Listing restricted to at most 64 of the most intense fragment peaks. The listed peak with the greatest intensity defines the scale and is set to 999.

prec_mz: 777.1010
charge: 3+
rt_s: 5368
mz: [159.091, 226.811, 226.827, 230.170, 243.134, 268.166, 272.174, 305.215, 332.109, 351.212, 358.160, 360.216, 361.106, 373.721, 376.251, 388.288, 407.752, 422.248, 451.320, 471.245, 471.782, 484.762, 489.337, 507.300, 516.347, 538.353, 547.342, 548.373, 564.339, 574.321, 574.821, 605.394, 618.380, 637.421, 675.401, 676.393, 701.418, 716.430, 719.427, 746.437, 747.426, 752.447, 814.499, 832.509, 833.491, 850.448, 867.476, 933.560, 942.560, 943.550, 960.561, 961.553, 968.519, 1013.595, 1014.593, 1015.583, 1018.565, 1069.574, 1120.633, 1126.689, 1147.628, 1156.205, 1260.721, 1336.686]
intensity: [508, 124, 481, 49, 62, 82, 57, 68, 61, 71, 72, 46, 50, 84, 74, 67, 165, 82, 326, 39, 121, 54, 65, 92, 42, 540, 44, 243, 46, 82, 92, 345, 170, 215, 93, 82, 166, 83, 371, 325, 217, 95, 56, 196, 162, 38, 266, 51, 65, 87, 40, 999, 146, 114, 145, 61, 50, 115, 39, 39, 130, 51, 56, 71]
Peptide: [TMTpro]-ALETLEWLTTN[Deamidated]DVSK[TMTpro]
Chance of being right: 99%
Chemical formula: C92[13C]14H171N19[15N]4O34; Theoretical neutral mass: 2328.2710 Da; Cleavages seen: 14 of 14; Protein: Aminomethyltransferase (gcvT, Q6MQ03); Protein's organism: Bdellovibrio bacteriovorus
Assigned peaks:
b6 961.553
y2 538.353
imm W 159.091
b4 719.427
y1 451.320
y5 867.476
y3 637.421
b5 832.509
b3 618.380
b4-H2O 701.418
y6 968.519
b7 1147.628
y7 1069.574
y4 752.447
b6-H2O 943.550
b1 376.251
whole tag 305.215
b2 489.337
internal-LE 243.134
internal-TN[Deamidated]D 332.109
b8 1260.721
b5-H2O 814.499
y6²⁺ 484.762
a6 933.560
y5-NH3 850.448

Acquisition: Protease for the digest: trypsin. Acquired on Orbitrap Fusion Lumos.